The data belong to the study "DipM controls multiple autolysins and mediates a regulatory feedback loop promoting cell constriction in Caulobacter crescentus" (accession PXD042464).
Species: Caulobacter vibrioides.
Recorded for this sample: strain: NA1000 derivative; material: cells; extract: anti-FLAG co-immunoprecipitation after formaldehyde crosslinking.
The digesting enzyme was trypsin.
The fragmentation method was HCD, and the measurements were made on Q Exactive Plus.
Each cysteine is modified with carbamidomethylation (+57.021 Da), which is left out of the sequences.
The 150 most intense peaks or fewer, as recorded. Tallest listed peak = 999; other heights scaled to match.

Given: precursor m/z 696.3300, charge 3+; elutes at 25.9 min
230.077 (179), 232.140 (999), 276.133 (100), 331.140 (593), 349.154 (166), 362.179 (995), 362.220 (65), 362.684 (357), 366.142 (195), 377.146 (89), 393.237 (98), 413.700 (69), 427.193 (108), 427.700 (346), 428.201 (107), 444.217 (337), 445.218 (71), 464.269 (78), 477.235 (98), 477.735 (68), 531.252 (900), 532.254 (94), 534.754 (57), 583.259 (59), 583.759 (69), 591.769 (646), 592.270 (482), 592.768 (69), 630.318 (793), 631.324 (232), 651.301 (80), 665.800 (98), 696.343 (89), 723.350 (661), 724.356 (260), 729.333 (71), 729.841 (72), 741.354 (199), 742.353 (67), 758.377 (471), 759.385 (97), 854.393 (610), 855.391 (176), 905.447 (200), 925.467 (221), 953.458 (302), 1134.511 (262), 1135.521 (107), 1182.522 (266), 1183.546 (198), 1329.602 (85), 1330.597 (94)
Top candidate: RVHASGDMVNDFQVSPDGR - 99%
Theoretical neutral mass: 2085.9650 Da; Error: +1.5 ppm; Matched intensity: 88%; Bond coverage: 11 of 18; From protein: TolB protein (CCNA_00115, A0A0H3C2S9); Position in protein: 554-572; Taxon: Caulobacter vibrioides; Order not fixed by the main ion series: R1-H3, S5-D7, N10-D11, P16-D17, G18-R19
Annotation: 232.14 is y2; 444.22 is y4; 531.25 is y5; 630.32 is y6; 758.38 is y7; 905.45 is y8; 1134.51 is y10; 393.24 is b3; 464.27 is b4; 723.35 is b7; 362.18 is b7 2+; 854.39 is b8; 427.70 is b8 2+; 953.46 is b9; 477.24 is b9 2+; 1182.52 is b11; 591.77 is b11 2+; 1329.60 is b12; 729.33 is b13 2+; 427.19 is y4-NH3; 741.35 is y7-NH3; 583.26 is b11-NH3 2+; 925.47 is a9; 230.08 is int. ND; 276.13 is int. FQ; 377.15 is int. NDF; 362.68 is b7 2+ 13C; 428.20 is b8 2+ 13C; 445.22 is y4 13C; 477.74 is b9 2+ 13C; 532.25 is y5 13C; 583.76 is b11-NH3 2+ 13C; 592.27 is b11 2+ 13C; 592.77 is b11 2+ 13C2; 631.32 is y6 13C; 724.36 is b7 13C; 729.84 is b13 2+ 13C; 742.35 is y7-NH3 13C; 759.39 is y7 13C; 855.39 is b8 13C; 1135.52 is y10 13C; 1330.60 is b12 13C